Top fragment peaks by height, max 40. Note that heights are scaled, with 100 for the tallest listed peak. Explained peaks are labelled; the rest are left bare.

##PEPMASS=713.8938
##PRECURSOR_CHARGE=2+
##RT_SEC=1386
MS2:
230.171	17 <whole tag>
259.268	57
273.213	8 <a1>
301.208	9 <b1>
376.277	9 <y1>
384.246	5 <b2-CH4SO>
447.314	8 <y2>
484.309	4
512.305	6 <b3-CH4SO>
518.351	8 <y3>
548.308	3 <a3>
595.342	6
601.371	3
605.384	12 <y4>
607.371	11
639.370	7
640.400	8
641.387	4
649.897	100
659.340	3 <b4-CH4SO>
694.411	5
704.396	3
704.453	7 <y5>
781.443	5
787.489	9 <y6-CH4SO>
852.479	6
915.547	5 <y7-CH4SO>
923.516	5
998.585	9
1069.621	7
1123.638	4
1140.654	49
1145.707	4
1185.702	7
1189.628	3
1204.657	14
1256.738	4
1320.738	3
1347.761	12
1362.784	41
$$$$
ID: (tmt)-AM(ox)QM(ox)VSAAK(tmt) [strong]
Mods: a TMT 6/10/11-plex tag on the N-terminus, oxidation on M2, oxidation on M4 and a TMT 6/10/11-plex tag on K9
Formula: C54[13C]8H109N13[15N]2O18S2
Monoisotopic mass: 1425.7726 Da
Mass error: +0.3 ppm
Share of listed intensity explained: 22%
Bonds covered: 6 of 8
Organism: Bacillus subtilis

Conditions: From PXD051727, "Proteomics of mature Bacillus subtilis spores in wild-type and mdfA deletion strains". The sample is from Bacillus subtilis PY79. Experimental condition: strain: PY79; material: mature spores; extract: high pH reversed-phase peptide fraction; fraction: 4. The peptides result from digestion with trypsin. Acquisition instrument: Orbitrap Fusion.